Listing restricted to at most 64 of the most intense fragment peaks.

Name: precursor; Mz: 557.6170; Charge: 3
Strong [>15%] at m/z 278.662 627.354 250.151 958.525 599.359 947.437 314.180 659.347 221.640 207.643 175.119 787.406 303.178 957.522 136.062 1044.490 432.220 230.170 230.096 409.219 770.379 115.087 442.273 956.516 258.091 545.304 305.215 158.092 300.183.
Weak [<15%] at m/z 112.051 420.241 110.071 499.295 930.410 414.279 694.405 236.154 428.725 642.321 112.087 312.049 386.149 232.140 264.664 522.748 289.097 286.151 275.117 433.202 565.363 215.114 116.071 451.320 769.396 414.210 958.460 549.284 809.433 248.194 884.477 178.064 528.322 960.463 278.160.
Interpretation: (+304.21)-HGGAPC(+57.02)QNLEAGR (0.99)
Modified residues: a TMTpro tag on the N-terminus and carbamidomethylation on C6
Elemental formula: C62[13C]7H112N22[15N]2O22S
Calculated mass: 1669.8279 Da
Mass error: +0.7 ppm
Explained intensity: 68%
Backbone bonds with an ion: 12 of 12
Taxon: Homo sapiens
Precursor neutral mass: 1669.829 Da
What each peak is:
* 175.119 = y(1)
* 232.140 = y(2)
* 303.178 = y(3)
* 432.220 = y(4)
* 545.304 = y(5)
* 659.347 = y(6)
* 787.406 = y(7)
* 947.437 = y(8)
* 1044.490 = y(9)
* 522.748 = y(9)(2+)
* 442.273 = b(1)
* 221.640 = b(1)(2+)
* 499.295 = b(2)
* 250.151 = b(2)(2+)
* 278.662 = b(3)(2+)
* 627.354 = b(4)
* 314.180 = b(4)(2+)
* 158.092 = y(1)-NH3
* 215.114 = y(2)-NH3
* 286.151 = y(3)-NH3
* 414.210 = y(4)-H2O
* 642.321 = y(6)-NH3
* 769.396 = y(7)-H2O
* 770.379 = y(7)-NH3
* 930.410 = y(8)-NH3
* 414.279 = a(1)
* 528.322 = a(3)
* 599.359 = a(4)
* 230.096 = int PC(+57.02)-CO
* 258.091 = int PC(+57.02)
* 289.097 = int C(+57.02)Q
* 386.149 = int PC(+57.02)Q
* 110.071 = imm(H)
* 112.087 = imm(R-NH3)
* 305.215 = cleaved tag

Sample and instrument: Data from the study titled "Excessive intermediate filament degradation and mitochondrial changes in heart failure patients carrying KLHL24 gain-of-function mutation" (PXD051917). Species sampled: Homo sapiens. Digested with trypsin. Fragmentation: HCD; instrument: Orbitrap Exploris 480.